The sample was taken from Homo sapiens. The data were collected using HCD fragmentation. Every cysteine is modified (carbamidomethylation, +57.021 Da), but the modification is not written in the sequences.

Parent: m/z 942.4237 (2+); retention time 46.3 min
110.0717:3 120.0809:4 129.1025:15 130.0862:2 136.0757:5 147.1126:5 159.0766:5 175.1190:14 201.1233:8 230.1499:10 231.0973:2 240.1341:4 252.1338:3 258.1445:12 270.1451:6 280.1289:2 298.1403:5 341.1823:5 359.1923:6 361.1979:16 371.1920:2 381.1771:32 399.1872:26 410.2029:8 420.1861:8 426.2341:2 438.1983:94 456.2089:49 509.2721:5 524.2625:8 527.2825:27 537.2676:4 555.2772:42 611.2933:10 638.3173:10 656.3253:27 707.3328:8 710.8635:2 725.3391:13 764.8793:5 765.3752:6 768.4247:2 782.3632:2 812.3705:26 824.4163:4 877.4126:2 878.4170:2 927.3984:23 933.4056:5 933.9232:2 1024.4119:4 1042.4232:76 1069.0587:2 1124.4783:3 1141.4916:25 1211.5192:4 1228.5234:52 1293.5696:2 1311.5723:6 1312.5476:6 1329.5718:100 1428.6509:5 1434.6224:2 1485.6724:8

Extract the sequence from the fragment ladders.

The uncharged mass of the precursor at m/z 942.4237 (2+) is 1882.833 Da.

y-ion series, C-terminus onward, starting at 19.018 (water plus a proton):
y1 175.1190: +156.1012 = R
y2 361.1979: +186.0789 = W
y3 524.2625: +163.0646 = Y
y4 611.2933: +87.0308 = S
y5 725.3391: +114.0458 = N
y6 812.3705: +87.0314 = S
y7 927.3984: +115.0279 = D
y8 1042.4232: +115.0248 = D
y9 1141.4916: +99.0684 = V
y10 1228.5234: +87.0318 = S
y11 1329.5718: +101.0484 = T
y12 1428.6509: +99.0791 = V
y13 1485.6724: +57.0215 = G
Last y ion to MH+: 398.17 = an unresolved gap

From the N-terminus, the b series, with one proton (1.007) as its origin:
b 298.1403: +297.1330 = an unresolved gap
b 399.1872: +101.0469 = T
b 456.2089: +57.0217 = G
b 555.2772: +99.0683 = V
b 656.3253: +101.0481 = T

The steps fix [297.1330 Da]TGVTSVDDSNSYWR, where a mass stands for residues that they leave open.

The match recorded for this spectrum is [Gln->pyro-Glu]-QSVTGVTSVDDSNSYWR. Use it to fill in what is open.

[Gln->pyro-Glu]-QSV weighs 297.132, for the gap of 297.1330.
Calculated mass 1882.833 Da; observed 1882.833 Da.

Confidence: 99%
Marked peaks:
immonium Y	136.0757
internal TG	159.0766
y1	175.1190
internal VT	201.1233
internal VTG-18	240.1341
internal VTG	258.1445
a3	270.1451
b3-18	280.1289
b3	298.1403
internal TGVT	359.1923
y2	361.1979
a4	371.1920
b4-18	381.1771
b4	399.1872
b5-18	438.1983
b5	456.2089
y3	524.2625
a6	527.2825
b6-18	537.2676
b6	555.2772
y4	611.2933
b7-18	638.3173
b7	656.3253
y5-18	707.3328
y5	725.3391
y6	812.3705
b9-18	824.4163
y7	927.3984
y8-18	1024.4119
y8	1042.4232
y9	1141.4916
y10	1228.5234
y11-18	1311.5723
y11-17	1312.5476
y11	1329.5718
y12	1428.6509
y13	1485.6724